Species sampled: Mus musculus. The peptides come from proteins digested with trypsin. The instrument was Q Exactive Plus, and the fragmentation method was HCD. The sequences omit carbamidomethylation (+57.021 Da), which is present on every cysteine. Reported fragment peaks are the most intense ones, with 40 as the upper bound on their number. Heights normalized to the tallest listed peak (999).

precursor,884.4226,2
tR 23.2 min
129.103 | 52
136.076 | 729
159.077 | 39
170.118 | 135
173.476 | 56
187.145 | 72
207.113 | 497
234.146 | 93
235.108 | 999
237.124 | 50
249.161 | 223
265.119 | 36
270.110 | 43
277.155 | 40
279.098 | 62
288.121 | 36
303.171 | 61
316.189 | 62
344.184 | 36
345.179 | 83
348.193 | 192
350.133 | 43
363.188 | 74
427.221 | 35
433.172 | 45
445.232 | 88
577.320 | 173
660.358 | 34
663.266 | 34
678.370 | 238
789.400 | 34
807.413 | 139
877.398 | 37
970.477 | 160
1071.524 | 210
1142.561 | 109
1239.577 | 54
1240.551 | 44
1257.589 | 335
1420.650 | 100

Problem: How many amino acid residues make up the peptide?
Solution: It has 14 residues.

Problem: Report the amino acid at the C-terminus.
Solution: Lysine (K)

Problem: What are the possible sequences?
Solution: YALYDATYETK[hydroxyisobutyryl]ESK
Certainty: 90%

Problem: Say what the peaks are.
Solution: y2+ 234.146; y3+ 363.188; y4+ 577.320; y5+ 678.370; y6+ 807.413; y7+ 970.477; y8+ 1071.524; y9+ 1142.561; y10+ 1257.589; y11+ 1420.650; b2+ 235.108; b3+ 348.193; y1-H2O+ 129.103; y3-H2O+ 345.179; y5-H2O+ 660.358; y6-H2O+ 789.400; y10-H2O+ 1239.577; y10-NH3+ 1240.551; a2+ 207.113; TY-CO internal 237.124; LY-CO internal 249.161; TY internal 265.119; DAT-H2O internal 270.110; LY internal 277.155; YD internal 279.098; DAT internal 288.121; TK[hydroxyisobutyryl] internal 316.189; K[hydroxyisobutyryl]E internal 344.184; YDA internal 350.133; ETK[hydroxyisobutyryl]-H2O internal 427.221; ETK[hydroxyisobutyryl] internal 445.232; immonium Y 136.076